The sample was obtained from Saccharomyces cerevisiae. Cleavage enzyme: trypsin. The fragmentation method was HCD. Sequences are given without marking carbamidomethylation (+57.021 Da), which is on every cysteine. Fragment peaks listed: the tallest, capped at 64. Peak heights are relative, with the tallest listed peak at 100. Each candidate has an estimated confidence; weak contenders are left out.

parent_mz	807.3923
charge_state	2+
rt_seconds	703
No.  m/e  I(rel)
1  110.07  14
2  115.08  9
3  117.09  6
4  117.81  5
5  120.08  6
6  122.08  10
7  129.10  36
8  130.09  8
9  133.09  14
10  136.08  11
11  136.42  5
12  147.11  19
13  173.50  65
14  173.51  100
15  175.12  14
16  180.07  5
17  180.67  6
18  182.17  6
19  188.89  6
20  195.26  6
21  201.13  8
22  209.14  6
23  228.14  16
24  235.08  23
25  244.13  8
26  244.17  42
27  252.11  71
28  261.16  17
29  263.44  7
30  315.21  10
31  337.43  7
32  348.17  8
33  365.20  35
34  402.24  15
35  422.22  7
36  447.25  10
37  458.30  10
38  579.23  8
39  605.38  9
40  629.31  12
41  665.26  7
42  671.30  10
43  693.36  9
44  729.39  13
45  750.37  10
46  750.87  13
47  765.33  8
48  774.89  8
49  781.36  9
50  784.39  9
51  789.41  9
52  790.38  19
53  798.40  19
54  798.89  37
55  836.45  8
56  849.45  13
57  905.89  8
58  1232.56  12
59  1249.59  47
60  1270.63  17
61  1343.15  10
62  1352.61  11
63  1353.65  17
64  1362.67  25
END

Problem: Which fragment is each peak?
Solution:
147.11 → y1
244.17 → y2
315.21 → y3
402.24 → y4
849.45 → y8
1249.59 → y12
1362.67 → y13
750.37 → y14^2
252.11 → b2
365.20 → b3
422.22 → b4
765.33 → b7
129.10 → y1-18
130.09 → y1-17
1232.56 → y12-17
235.08 → b2-17
348.17 → b3-17
1352.61 → b13-18
798.89 → precursor-17^2
201.13 → internal LS
228.14 → internal NL
110.07 → imm. H
136.08 → imm. Y
750.87 → y14^2 iso1

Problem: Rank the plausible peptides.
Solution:
- NHLGNNDGYNLSAPK (firm, 99%)